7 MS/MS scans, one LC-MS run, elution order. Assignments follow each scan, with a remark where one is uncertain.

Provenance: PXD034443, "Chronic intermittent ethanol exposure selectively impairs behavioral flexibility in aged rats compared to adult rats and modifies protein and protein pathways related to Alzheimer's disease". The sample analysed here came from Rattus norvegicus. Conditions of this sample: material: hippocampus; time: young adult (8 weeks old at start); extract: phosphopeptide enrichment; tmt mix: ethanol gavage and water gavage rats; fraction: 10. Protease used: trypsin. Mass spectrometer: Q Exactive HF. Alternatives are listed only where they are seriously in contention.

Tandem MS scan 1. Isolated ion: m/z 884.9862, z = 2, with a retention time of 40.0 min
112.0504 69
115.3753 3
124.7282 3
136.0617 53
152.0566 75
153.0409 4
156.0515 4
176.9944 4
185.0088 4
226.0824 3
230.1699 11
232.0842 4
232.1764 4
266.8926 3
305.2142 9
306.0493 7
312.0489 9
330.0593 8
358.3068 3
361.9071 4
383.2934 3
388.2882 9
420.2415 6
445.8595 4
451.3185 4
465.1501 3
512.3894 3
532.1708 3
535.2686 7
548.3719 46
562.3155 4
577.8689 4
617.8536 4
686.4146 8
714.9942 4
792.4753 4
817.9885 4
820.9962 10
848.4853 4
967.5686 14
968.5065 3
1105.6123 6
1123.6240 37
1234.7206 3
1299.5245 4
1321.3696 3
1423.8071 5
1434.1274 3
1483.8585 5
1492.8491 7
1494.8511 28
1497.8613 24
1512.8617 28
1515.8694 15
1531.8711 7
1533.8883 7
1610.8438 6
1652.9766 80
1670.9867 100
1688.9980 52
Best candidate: [TMTpro]-DDK[TMTpro]SS[Phospho]PK[TMTpro]
Posterior probability: 0.85
Lower-ranked matches: something else 0.15
Share of listed intensity explained: 15%; Bonds covered: 5 of 6; From protein: Sodium/potassium-transporting ATPase subunit alpha-3 (Atp1a3, P06687); Taxon: Rattus norvegicus
Peak labels: 451.32 -> y1, 548.37 -> y2, 617.85 -> y5++, 420.24 -> b1, 535.27 -> b2, 967.57 -> b3, 1123.62 -> b5-H3PO4, 562.32 -> b5-H3PO4++, 305.21 -> intact tag

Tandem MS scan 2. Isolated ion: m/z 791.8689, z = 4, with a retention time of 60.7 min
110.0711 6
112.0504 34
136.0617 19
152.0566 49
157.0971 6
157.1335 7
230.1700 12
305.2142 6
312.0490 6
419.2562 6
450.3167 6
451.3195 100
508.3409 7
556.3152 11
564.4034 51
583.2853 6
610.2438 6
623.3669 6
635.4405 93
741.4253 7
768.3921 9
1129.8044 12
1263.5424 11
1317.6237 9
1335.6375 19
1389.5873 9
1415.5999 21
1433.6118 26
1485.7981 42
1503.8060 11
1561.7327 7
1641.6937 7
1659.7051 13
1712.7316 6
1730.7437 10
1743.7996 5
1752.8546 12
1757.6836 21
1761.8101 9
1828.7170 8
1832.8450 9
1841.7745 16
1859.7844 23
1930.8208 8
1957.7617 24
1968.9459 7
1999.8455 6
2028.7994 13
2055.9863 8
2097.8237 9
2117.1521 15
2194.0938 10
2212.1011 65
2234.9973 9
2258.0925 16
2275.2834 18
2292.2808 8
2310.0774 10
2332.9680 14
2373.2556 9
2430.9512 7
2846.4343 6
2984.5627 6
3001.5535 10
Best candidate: [TMTpro]-NHPDRGS[Phospho]DTS[Phospho]PEAEASSGGGGVALK[TMTpro]
Posterior probability: 0.90
Lower-ranked matches: [TMTpro]-NHPDRGS[Phospho]DT[Phospho]SPEAEASSGGGGVALK[TMTpro] 0.10
The peaks do not settle the modification site.
Share of listed intensity explained: 47%; Bonds covered: 12 of 24; From protein: Large neutral amino acids transporter small subunit 2 (Slc7a8, Q9WVR6); Taxon: Rattus norvegicus
Peak labels, taking the likeliest candidate: 451.32 -> y1, 564.40 -> y2, 635.44 -> y3, 419.26 -> b1, 556.32 -> b2, 768.39 -> b4, 1263.54 -> b8, 1757.68 -> b12, 1828.72 -> b13, 610.24 -> b13+++, 1957.76 -> b14, 2028.80 -> b15, 2430.95 -> b21, 583.29 -> b8-H3PO4++, 1433.61 -> b10-H3PO4, 1659.71 -> b12-H3PO4, 1730.74 -> b13-H3PO4, 1859.78 -> b14-H3PO4, 1930.82 -> b15-H3PO4, 2097.82 -> b16-H2O, 2332.97 -> b21-H3PO4, 157.10 -> internal GV, 110.07 -> immonium H, 305.21 -> intact tag

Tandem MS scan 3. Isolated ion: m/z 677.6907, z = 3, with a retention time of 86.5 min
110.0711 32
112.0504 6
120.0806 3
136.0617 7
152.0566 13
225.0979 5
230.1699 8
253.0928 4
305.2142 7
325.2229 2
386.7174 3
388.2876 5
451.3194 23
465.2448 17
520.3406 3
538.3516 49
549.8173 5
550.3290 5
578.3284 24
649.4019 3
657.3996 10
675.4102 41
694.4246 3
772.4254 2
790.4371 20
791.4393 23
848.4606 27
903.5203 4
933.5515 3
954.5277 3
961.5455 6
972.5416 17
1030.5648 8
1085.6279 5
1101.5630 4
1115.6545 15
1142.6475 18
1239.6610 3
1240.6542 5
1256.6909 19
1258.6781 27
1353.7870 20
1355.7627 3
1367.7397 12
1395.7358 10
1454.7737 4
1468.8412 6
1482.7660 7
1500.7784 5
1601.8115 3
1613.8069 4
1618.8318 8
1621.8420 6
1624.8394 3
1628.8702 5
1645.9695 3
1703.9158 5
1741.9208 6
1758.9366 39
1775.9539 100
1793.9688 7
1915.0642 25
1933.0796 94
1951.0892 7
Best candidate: [TMTpro]-C[Carbamidomethyl]LVNGLS[Phospho]LDHSK[TMTpro]
Posterior probability: 0.99
Lower-ranked matches: -
Share of listed intensity explained: 50%; Bonds covered: 10 of 11; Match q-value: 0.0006; From protein: Amyloid beta precursor protein binding family B member 1 (Apbb1, P46933); Taxon: Rattus norvegicus
Peak labels: 451.32 -> y1, 538.35 -> y2, 675.41 -> y3, 790.44 -> y4, 903.52 -> y5, 465.24 -> b1, 578.33 -> b2, 791.44 -> b4, 848.46 -> b5, 961.55 -> b6, 520.34 -> y2-H2O, 657.40 -> y3-H2O, 772.43 -> y4-H2O, 386.72 -> y4-H2O++, 972.54 -> y6-H3PO4, 1085.63 -> y7-H3PO4, 1142.65 -> y8-H3PO4, 1256.69 -> y9-H3PO4, 1355.76 -> y10-H3PO4, 1468.84 -> y11-H3PO4, 1030.56 -> b7-H3PO4, 1258.68 -> b9-H3PO4, 1395.74 -> b10-H3PO4, 1482.77 -> b11-H3PO4, 550.33 -> a2, 649.40 -> a3, 933.55 -> a6, 225.10 -> internal HS, 253.09 -> internal DH, 110.07 -> immonium H, 305.21 -> intact tag

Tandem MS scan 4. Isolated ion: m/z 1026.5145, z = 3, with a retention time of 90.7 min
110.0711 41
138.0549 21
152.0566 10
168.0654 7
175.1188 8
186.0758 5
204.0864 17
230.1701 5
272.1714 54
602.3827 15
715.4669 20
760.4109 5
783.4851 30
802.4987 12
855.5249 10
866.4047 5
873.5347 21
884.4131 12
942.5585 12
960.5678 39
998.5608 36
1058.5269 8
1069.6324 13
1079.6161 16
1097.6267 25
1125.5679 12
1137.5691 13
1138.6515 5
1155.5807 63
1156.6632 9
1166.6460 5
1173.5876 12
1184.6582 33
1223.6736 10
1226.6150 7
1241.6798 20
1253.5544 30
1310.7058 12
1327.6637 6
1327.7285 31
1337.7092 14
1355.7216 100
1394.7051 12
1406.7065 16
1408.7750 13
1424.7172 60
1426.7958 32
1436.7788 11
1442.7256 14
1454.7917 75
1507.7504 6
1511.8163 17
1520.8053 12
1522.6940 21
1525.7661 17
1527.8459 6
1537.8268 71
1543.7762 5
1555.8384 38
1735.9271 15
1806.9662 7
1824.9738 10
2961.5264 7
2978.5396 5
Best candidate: [TMTpro]-SPLLSASHSGNVTPTAPPYLQESS[Phospho]PR
Posterior probability: 0.85
Lower-ranked matches: [TMTpro]-SPLLSASHSGNVTPTAPPYLQES[Phospho]SPR 0.15
The peaks do not settle the modification site.
Share of listed intensity explained: 76%; Bonds covered: 14 of 25
Peak labels, taking the likeliest candidate: 175.12 -> y1, 272.17 -> y2, 1253.55 -> y10, 1522.69 -> y13, 602.38 -> b3, 715.47 -> b4, 802.50 -> b5, 873.53 -> b6, 960.57 -> b7, 1097.63 -> b8, 1184.66 -> b9, 1241.68 -> b10, 1355.72 -> b11, 1454.79 -> b12, 1555.84 -> b13, 1824.97 -> b16, 1058.53 -> y9-H3PO4, 1155.58 -> y10-H3PO4, 1226.62 -> y11-H3PO4, 1327.66 -> y12-H3PO4, 1424.72 -> y13-H3PO4, 1525.77 -> y14-H3PO4, 855.52 -> b6-H2O, 942.56 -> b7-H2O, 1079.62 -> b8-H2O, 1166.65 -> b9-H2O, 1223.67 -> b10-H2O, 1337.71 -> b11-H2O, 1436.78 -> b12-H2O, 1537.83 -> b13-H2O, 1735.93 -> b15-H2O, 1806.97 -> b16-H2O, 1069.63 -> a8, 1156.66 -> a9, 1327.73 -> a11, 1426.80 -> a12, 1527.85 -> a13, 110.07 -> immonium H

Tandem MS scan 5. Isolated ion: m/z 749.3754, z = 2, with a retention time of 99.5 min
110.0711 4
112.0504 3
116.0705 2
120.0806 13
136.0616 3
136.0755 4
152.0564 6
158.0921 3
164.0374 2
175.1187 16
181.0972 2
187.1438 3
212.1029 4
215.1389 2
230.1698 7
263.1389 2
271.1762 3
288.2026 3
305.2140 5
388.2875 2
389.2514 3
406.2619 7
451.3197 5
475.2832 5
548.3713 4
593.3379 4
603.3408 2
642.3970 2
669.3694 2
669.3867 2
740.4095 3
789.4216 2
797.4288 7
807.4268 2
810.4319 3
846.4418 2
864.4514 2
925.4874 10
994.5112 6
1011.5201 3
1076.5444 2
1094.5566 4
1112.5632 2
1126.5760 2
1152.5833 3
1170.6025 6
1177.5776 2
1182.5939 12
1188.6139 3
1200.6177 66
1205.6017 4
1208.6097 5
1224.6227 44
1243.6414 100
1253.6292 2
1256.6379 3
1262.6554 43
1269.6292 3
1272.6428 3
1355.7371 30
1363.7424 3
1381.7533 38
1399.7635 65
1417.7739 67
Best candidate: [TMTpro]-TS[Phospho]QGFGFTLR
Posterior probability: 0.90
Lower-ranked matches: -
Share of listed intensity explained: 15%; Bonds covered: 8 of 9; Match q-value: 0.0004
Peak labels: 175.12 -> y1, 288.20 -> y2, 389.25 -> y3, 593.34 -> y5, 740.41 -> y6, 797.43 -> y7, 925.49 -> y8, 406.26 -> b1, 158.09 -> y1-NH3, 271.18 -> y2-NH3, 994.51 -> y9-H3PO4, 475.28 -> b2-H3PO4, 603.34 -> b3-H3PO4, 807.43 -> b5-H3PO4, 864.45 -> b6-H3PO4, 1011.52 -> b7-H3PO4, 1112.56 -> b8-H3PO4, 120.08 -> immonium F, 305.21 -> intact tag

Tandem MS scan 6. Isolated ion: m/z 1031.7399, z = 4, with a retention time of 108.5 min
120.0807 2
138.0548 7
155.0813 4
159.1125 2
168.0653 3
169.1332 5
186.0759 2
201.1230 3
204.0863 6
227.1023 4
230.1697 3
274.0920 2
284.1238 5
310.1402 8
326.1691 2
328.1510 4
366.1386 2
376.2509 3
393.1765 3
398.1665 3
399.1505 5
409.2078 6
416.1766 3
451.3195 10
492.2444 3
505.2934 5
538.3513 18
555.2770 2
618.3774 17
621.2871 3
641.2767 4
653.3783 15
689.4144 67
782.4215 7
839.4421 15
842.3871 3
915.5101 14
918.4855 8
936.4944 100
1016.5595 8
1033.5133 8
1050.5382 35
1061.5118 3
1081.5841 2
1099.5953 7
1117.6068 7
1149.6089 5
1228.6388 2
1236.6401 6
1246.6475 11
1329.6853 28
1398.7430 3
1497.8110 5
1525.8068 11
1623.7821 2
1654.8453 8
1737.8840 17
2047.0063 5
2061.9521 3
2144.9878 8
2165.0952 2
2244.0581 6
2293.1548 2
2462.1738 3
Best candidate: [TMTpro]-AELAPETTET[Phospho]PVET[Phospho]PETVQATDLSVNPGEDSK[TMTpro]
Posterior probability: 0.85
Lower-ranked matches: [TMTpro]-AELAPETTET[Phospho]PVETPET[Phospho]VQATDLSVNPGEDSK[TMTpro] 0.05; [TMTpro]-AELAPETTET[Phospho]PVETPETVQAT[Phospho]DLSVNPGEDSK[TMTpro] 0.05
The peaks do not settle the modification site.
Share of listed intensity explained: 80%; Bonds covered: 18 of 31; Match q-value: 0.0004; From protein: Proline-rich transmembrane protein 2 (Prrt2, D3ZFB6); Taxon: Rattus norvegicus
Peak labels, taking the likeliest candidate: 451.32 -> y1, 538.35 -> y2, 653.38 -> y3, 782.42 -> y4, 839.44 -> y5, 936.49 -> y6, 1050.54 -> y7, 1149.61 -> y8, 1236.64 -> y9, 376.25 -> b1, 505.29 -> b2, 618.38 -> b3, 689.41 -> b4, 915.51 -> b6, 1016.56 -> b7, 1117.61 -> b8, 1246.65 -> b9, 1623.78 -> b12, 918.49 -> y6-H2O, 1033.51 -> y7-NH3, 1099.60 -> b8-H2O, 1228.64 -> b9-H2O, 1329.69 -> b10-H3PO4, 1525.81 -> b12-H3PO4, 1654.85 -> b13-H3PO4, 2061.95 -> b16-H3PO4, 155.08 -> internal PG, 201.12 -> internal TV, 227.10 -> internal PE, 284.12 -> internal PGE, 310.14 -> internal PET-H2O, 326.17 -> internal PVE, 328.15 -> internal PET, 398.17 -> internal NPGE, 399.15 -> internal PGED, 416.18 -> internal QATD, 555.28 -> internal PETVQ

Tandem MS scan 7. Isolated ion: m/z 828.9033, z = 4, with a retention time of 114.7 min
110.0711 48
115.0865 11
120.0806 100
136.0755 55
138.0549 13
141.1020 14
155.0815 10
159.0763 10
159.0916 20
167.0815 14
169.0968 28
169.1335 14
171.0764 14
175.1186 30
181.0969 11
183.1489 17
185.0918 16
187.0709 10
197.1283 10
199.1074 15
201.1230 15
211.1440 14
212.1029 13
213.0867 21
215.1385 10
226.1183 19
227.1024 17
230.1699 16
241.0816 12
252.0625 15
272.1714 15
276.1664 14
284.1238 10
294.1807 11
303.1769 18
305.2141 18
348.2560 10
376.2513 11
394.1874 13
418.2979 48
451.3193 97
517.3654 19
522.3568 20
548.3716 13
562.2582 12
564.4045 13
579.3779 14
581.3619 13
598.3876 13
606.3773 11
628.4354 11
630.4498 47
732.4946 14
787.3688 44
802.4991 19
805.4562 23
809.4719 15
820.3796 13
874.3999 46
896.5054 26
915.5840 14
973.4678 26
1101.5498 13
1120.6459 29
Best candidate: [TMTpro]-IYIDSPT[Phospho]NTSISAASFSSLVSPQGSDGAR
Posterior probability: 0.15
Lower-ranked matches: [TMTpro]-IYIDSPTNTS[Phospho]ISAASFSSLVSPQGSDGAR 0.15; [TMTpro]-IYIDS[Phospho]PTNTSISAASFSSLVSPQGSDGAR 0.10; [TMTpro]-IYIDSPTNTSISAASFSS[Phospho]LVSPQGSDGAR 0.10; something else 0.50
The peaks do not settle the modification site.
Peak labels, taking the likeliest candidate: 175.12 -> y1, 303.18 -> y3, 562.26 -> y6, 787.37 -> y8, 394.19 -> y8++, 874.40 -> y9, 973.47 -> y10, 418.30 -> b1, 581.36 -> b2, 809.47 -> b4, 896.51 -> b5, 120.08 -> immonium F, 136.08 -> immonium Y, 305.21 -> intact tag